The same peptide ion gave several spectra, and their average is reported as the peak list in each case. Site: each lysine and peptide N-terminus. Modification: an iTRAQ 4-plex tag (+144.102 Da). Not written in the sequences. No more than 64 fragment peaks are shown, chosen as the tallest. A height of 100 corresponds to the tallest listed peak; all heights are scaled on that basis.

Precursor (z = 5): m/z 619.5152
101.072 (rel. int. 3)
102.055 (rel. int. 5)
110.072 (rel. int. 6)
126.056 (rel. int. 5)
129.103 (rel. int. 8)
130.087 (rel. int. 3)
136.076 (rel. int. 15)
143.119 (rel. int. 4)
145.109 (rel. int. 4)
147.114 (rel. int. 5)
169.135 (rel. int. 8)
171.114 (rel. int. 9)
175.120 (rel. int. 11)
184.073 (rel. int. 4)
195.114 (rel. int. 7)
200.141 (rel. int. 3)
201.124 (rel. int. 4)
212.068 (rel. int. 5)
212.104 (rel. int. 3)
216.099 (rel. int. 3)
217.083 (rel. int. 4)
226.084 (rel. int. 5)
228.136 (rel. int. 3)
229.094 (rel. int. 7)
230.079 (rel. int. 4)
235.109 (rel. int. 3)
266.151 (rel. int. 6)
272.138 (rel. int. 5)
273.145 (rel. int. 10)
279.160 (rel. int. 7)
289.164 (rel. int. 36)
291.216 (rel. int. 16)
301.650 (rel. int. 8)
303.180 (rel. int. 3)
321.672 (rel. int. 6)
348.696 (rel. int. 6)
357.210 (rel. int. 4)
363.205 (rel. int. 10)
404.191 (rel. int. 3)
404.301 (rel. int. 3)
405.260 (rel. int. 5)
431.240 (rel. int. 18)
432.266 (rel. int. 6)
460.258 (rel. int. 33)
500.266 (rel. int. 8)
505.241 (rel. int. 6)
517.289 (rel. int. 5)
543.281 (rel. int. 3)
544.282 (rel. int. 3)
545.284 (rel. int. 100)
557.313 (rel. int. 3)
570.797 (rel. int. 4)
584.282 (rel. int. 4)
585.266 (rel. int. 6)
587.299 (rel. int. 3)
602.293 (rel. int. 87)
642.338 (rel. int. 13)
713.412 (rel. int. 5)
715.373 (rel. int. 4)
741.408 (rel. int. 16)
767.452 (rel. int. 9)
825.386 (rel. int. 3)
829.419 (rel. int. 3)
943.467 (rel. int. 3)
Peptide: GTQNPVPPPPAPPLTNNQGENNIPTDNR 0.90
Modifications: only the fixed ones | Formula: C129[13C]3H209N40[15N]O45 | Monoisotopic mass: 3092.5397 Da | Intensity explained: 71% | Bonds covered: 13 of 27 | Protein: Uncharacterized protein MAL13P1.336 (MAL13P1.336, Q8ID39) | Order not shown by the fragments: G1-T2, P7-E20
Fragment assignments: y1 = 175.120; y2 = 289.164; y3 = 404.191; y4 = 505.241; y5 = 602.293; y5++ = 301.650; y6 = 715.373; y7 = 829.419; y8 = 943.467; b2 = 303.180; b3 = 431.240; b4 = 545.284; b5 = 642.338; b6 = 741.408; y2-NH3 = 272.138; y5-H2O = 584.282; y5-NH3 = 585.266; a4 = 517.289; a6 = 713.412; internal PP = 195.114; internal NI-CO = 200.141; internal NP = 212.104; internal TN = 216.099; internal TD = 217.083; internal NI = 228.136; internal NN = 229.094; internal DN = 230.079; internal PPA = 266.151; internal PPPA = 363.205; internal PPPPA = 460.258; internal PPPPAP = 557.313; immonium Q = 101.072; immonium E = 102.055; cleaved tag = 145.109

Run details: Sample source (organism): Plasmodium falciparum. Fragment ions were generated by HCD.